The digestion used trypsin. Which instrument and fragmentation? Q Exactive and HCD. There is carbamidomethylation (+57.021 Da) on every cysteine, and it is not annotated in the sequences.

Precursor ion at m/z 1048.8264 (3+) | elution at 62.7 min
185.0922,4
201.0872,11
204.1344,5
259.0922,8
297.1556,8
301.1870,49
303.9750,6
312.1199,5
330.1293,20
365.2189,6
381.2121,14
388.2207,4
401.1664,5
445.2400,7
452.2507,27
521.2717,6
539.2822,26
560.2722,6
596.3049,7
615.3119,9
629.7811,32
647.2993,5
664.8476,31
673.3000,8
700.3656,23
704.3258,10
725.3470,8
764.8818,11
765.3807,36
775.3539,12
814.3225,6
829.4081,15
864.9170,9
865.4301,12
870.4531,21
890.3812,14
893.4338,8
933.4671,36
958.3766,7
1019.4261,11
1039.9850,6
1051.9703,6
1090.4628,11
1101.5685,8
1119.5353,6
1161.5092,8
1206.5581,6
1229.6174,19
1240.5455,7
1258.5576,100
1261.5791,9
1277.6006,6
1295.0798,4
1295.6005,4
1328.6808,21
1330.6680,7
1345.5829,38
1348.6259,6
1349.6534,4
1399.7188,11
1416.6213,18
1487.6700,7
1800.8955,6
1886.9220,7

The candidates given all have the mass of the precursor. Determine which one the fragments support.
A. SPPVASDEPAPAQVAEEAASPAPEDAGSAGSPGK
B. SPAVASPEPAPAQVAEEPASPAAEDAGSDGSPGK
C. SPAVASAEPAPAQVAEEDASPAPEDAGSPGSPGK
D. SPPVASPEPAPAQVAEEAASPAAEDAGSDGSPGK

D, that is, SPPVASPEPAPAQVAEEAASPAAEDAGSDGSPGK. In terms of matched b and y ions, the counts are 9 for A, 19 for B, 5 for C and 29 for D.

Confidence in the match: 0.98
Identified fragments: b2 185.0922 | int. AE 201.0872 | y2 204.1344 | int. EE 259.0922 | int. PAQ 297.1556 | y3 301.1870 | int. AEE-18 312.1199 | int. AEE 330.1293 | int. PPVA 365.2189 | b4 381.2121 | y4 388.2207 | int. AEEA 401.1664 | y5 445.2400 | b5 452.2507 | b6-18 521.2717 | b6 539.2822 | y6 560.2722 | int. PAQVAE 596.3049 | y14^2 629.7811 | y7 647.2993 | y15^2 673.3000 | y8 704.3258 | b8 765.3807 | y9 775.3539 | y10 890.3812 | b10 933.4671 | y11 1019.4261 | y12 1090.4628 | b12 1101.5685 | y13 1161.5092 | b13 1229.6174 | y14-18 1240.5455 | y14 1258.5576 | y28-17^2 1295.0798 | b14 1328.6808 | y15 1345.5829 | b15 1399.7188 | y16 1416.6213 | y17 1487.6700 | b20 1886.9220